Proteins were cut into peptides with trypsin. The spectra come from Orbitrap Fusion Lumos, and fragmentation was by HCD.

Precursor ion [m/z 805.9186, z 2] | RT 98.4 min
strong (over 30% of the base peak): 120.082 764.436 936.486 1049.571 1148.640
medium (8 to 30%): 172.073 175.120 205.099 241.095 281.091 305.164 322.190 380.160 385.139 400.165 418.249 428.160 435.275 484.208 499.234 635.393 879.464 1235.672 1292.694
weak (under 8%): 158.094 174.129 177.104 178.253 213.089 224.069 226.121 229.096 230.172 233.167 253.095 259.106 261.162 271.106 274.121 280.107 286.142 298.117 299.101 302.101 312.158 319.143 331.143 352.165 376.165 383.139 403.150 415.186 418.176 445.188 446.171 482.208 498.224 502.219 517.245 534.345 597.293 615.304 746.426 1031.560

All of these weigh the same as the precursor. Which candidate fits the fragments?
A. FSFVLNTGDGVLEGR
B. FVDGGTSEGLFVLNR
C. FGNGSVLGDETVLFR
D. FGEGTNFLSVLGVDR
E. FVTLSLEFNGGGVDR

Answer C: FGNGSVLGDETVLFR.

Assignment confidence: almost certain
Peak labels: {"imm(F)": 120.082, "y1-NH3": 158.094, "int GN": 172.073, "y1": 175.120, "a2": 177.104, "b2": 205.099, "int GNG": 229.096, "int LF-CO": 233.167, "int NGS-H2O": 241.095, "int NGS": 259.106, "int LF": 261.162, "int LGD": 286.142, "int GDE": 302.101, "y2-NH3": 305.164, "b3": 319.143, "y2": 322.190, "b4": 376.165, "int GDET": 403.150, "int LGDE": 415.186, "y3-NH3": 418.249, "y3": 435.275, "b5-H2O": 445.188, "b5-NH3": 446.171, "y4": 534.345, "y5": 635.393, "y6-H2O": 746.426, "y6": 764.436, "y7": 879.464, "y8": 936.486, "y9-H2O": 1031.560, "y9": 1049.571, "y10": 1148.640, "y11": 1235.672, "y12": 1292.694}